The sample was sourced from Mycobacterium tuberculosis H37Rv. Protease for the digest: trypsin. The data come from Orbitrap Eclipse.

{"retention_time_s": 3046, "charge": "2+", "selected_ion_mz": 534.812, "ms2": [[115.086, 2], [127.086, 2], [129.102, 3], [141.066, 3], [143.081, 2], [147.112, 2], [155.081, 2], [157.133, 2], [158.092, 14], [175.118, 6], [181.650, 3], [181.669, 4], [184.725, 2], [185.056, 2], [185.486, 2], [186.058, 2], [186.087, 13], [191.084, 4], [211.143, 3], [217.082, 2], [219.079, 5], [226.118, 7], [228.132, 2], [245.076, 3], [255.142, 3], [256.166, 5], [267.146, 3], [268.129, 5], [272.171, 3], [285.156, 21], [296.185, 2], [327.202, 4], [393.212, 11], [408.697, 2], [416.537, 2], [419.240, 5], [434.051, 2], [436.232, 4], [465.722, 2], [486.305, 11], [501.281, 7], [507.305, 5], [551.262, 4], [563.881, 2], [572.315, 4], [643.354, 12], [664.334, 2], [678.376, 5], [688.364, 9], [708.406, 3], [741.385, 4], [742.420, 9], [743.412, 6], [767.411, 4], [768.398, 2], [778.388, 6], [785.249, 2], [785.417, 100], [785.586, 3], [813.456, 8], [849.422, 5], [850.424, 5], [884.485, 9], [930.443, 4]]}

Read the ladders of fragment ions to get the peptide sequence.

The uncharged mass of the precursor at m/z 534.812 (2+) is 1067.609 Da.

y series, C-terminal residue first, counted from water plus a proton (19.018):
y1 175.118: +156.100 = R
y2 272.171: +97.053 = P
y(n) 501.281: +229.110 = a mass that would fit Q + T
y(n) 572.315: +71.034 = A
y(n) 643.354: +71.039 = A
y(n) 742.420: +99.066 = V
y(n) 813.456: +71.036 = A
From the last y ion to the intact peptide (MH+): 255.16 = a mass that would fit R + V

b ladder, starting at 1.007 for a proton, read from the N-terminus:
b2 143.081: +142.074 = perhaps A + A
b3 256.166: +113.085 = L/I
b4 327.202: +71.036 = A

Partial sequence: {142.074}LAVAA{229.110}PR. Leu and Ile weigh the same, so both are written L.

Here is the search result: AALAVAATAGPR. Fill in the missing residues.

The gap of 142.074 is AA, calculated 142.074.
The gap of 229.110 is TAG, calculated 229.106.
The peptide's calculated mass is 1067.609 Da.

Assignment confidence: 99%
Annotation:
* 158.092 = y1-NH3
* 643.354 = y7
* 742.420 = y8
* 813.456 = y9
* 501.281 = y5
* 175.118 = y1
* 256.166 = b3
* 327.202 = b4
* 572.315 = y6
* 272.171 = y2
* 255.142 = y2-NH3
* 143.081 = b2
* 115.086 = a2
Further peaks fit a co-eluting peptide: NAVPSDLTPR (2+), giving b2 186.087, b3 285.156, y4 486.305, y6 688.364, y7 785.417, y8 884.485